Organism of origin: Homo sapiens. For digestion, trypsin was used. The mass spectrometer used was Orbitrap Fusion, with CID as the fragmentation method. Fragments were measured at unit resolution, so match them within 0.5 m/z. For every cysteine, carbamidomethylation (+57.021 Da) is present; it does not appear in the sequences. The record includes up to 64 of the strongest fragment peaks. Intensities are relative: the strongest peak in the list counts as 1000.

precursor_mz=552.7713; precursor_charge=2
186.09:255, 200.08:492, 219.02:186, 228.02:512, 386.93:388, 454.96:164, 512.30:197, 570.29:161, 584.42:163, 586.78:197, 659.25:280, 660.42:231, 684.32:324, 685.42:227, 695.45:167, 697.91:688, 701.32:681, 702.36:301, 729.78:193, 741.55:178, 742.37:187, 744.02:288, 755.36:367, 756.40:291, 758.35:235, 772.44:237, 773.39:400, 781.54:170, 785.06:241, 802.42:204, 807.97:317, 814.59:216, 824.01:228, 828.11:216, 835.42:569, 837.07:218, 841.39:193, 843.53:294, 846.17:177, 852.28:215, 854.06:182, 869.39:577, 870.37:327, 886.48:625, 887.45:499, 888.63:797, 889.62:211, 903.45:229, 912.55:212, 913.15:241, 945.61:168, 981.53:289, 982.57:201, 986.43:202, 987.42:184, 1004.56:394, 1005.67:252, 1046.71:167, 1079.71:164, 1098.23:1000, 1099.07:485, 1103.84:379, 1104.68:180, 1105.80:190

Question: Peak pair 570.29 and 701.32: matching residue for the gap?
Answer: The gap equals 131.03 and corresponds to methionine (M), which has a residue mass of 131.04.

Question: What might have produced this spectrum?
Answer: NILDNMANVT (prob. 98%)

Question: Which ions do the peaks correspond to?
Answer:
a2: 200.08
y2: 219.02
b2: 228.02
b5: 570.29
b6: 701.32
b6 isotope: 702.36
b7: 772.44
b8: 886.48

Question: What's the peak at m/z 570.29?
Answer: Identity of m/z 570.29: b5 - the first 5 residues (NILDN), charge 1+.

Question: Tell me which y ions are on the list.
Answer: y2.

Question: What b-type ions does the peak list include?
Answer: b2, b5, b6, b7 and b8.

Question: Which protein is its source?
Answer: Pre-mRNA-processing factor 40 homolog A (PRPF40A, O75400), residues 536 to 545.